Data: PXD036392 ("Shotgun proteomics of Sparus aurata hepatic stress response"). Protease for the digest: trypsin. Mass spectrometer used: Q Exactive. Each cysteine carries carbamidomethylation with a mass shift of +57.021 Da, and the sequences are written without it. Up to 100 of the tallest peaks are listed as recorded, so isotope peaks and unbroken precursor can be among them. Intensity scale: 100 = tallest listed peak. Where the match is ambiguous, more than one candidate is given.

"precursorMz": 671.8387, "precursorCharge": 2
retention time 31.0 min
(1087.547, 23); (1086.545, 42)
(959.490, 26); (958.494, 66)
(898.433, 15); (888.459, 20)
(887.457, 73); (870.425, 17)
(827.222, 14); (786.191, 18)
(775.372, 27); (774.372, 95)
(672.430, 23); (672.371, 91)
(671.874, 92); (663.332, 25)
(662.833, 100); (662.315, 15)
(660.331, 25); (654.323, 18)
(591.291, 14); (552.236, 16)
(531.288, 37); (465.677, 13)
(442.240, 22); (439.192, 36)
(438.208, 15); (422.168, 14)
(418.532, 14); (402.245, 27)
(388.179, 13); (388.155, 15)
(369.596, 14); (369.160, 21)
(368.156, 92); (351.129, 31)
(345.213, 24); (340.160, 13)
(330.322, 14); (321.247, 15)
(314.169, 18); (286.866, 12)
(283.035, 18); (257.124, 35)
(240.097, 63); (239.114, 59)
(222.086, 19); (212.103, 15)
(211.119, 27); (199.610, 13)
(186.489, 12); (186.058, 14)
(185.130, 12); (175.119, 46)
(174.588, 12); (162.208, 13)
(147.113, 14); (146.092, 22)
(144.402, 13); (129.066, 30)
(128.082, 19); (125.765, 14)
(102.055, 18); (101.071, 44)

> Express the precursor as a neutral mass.
1341.663 Da = 2 × (m/z − 1.00728).

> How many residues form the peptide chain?
11 residues long.

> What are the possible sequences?
- QQQALNEENLR [99%]

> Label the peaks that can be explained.
- prec-H2O++, 662.833
- y6, 774.372
- b3-NH3, 368.156
- y7, 887.457
- y8, 958.494
- b2-NH3, 240.097
- b2-H2O, 239.114
- y1, 175.119
- a1, 101.071
- y9, 1086.545
- y4, 531.288
- b4-NH3, 439.192
- b2, 257.124
- y6 isotope, 775.372
- y3, 402.245
- y8 isotope, 959.490
- prec-H2O++ isotope, 663.332
- y5, 660.331
- y9 isotope, 1087.547
- b3-NH3 isotope, 369.160
- y7 isotope, 888.459
- immonium E, 102.055
- y7-NH3, 870.425
- b4-H2O, 438.208
- int(AL), 185.130